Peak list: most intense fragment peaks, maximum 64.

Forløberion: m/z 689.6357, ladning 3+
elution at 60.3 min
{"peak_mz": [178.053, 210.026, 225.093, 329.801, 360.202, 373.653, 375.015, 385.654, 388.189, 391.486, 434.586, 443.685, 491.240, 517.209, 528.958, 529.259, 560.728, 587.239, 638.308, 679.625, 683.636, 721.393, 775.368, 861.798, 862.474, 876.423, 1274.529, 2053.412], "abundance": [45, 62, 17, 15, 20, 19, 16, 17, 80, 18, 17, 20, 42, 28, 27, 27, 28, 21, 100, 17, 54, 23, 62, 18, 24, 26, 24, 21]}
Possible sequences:
1. YC(cam)RHEASESATHFMGQR [confident]
Modifications: carbamidomethylation on C2 | Calculated mass: 2065.8847 Da | Mass error: +0.3 ppm | Matched intensity: 59%
Fragment assignments:
- y3, 360.202
- y4, 491.240
- y5, 638.308
- y6, 775.368
- y6 2+, 388.189
- y7, 876.423
- b5 2+, 373.653
- b8 2+, 517.209
- b9 2+, 560.728
- b7-H2O 2+, 443.685
- b10-H2O 2+, 587.239
- b11-H2O, 1274.529
- parent-H2O 3+, 683.636

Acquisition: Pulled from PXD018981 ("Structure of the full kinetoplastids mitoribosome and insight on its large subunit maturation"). Species listed for the study: Leishmania tarentolae and Trypanosoma cruzi cruzi. Protease: trypsin. Acquisition instrument: Q Exactive.